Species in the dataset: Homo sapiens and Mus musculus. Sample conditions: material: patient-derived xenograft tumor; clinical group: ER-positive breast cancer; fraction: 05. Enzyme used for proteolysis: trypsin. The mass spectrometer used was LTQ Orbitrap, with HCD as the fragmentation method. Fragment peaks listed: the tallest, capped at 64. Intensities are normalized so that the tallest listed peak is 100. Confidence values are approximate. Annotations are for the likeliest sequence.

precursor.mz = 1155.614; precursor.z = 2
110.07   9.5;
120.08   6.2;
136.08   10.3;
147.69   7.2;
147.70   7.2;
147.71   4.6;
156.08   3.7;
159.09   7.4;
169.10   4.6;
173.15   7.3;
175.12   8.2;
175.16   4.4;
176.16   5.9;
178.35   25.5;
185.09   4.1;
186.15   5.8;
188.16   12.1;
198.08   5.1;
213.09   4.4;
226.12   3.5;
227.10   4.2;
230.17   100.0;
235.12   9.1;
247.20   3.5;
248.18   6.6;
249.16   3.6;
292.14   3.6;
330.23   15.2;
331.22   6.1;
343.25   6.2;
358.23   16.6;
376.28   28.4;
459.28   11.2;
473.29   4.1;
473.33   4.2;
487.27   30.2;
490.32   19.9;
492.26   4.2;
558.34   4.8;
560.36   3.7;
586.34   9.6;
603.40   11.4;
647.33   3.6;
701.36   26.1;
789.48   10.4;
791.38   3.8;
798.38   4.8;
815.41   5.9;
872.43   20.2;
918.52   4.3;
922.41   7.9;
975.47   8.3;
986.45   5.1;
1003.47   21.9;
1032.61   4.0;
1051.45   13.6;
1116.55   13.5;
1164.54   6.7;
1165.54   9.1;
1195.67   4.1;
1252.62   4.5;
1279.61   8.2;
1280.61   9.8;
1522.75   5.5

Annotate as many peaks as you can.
{"y1 +K[TMT6plex]": 376.28, "y2 +N": 490.32, "y3 +I": 603.40, "y4 +W": 789.48, "y5 +E": 918.52, "b1 +[TMT6plex]-Q": 358.23, "b2 +E": 487.27, "b3 +V": 586.34, "b4 +D": 701.36, "b5 +N": 815.41, "b6 +G": 872.43, "b7 +M": 1003.47, "b8 +L": 1116.55, "b9 +Y": 1279.61, "y2-NH3": 473.29, "b5-NH3": 798.38, "b7-NH3": 986.45, "a1": 330.23, "a2": 459.28, "a3": 558.34, "a7": 975.47, "Y immonium": 136.08, "W immonium": 159.09, "cleaved tag": 230.17, "b9 iso1": 1280.61}

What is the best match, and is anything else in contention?
[TMT6plex]-QEVDNGMLYLEWINK[TMT6plex]
Posterior probability: 99%